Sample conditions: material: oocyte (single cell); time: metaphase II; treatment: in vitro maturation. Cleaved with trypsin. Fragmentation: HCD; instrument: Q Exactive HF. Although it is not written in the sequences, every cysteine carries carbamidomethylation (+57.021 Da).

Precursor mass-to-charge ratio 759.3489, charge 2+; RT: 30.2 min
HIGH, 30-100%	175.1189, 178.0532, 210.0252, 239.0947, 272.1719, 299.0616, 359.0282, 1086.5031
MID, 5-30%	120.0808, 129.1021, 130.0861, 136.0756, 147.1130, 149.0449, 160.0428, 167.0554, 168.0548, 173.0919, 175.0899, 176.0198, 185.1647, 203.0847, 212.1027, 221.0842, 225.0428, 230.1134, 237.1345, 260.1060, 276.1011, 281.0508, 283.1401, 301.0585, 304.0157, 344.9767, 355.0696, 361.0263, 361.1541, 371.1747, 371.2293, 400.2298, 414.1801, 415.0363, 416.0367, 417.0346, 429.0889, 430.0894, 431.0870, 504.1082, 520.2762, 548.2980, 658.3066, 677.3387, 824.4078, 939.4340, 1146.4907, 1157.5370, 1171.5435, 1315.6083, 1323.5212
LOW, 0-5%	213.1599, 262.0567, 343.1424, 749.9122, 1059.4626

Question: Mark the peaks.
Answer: y1 +R 175.1189; y4 +NMK 548.2980; y5 +E 677.3387; y6 +F 824.4078; y7 +D 939.4340; y8 +F 1086.5031; y9 +A 1157.5370; y11 +GT 1315.6083; y11++ 658.3066; b2 +MA 203.0847; b3 +G 260.1060; b4 +T 361.1541; b4-H2O 343.1424; b5-H2O 414.1801; a2 175.0899; internal-AGT-H2O 212.1027; internal-AGT 230.1134; imm F 120.0808

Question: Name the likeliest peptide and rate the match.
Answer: MAGTAFDFENMKR
Conf.: 0.99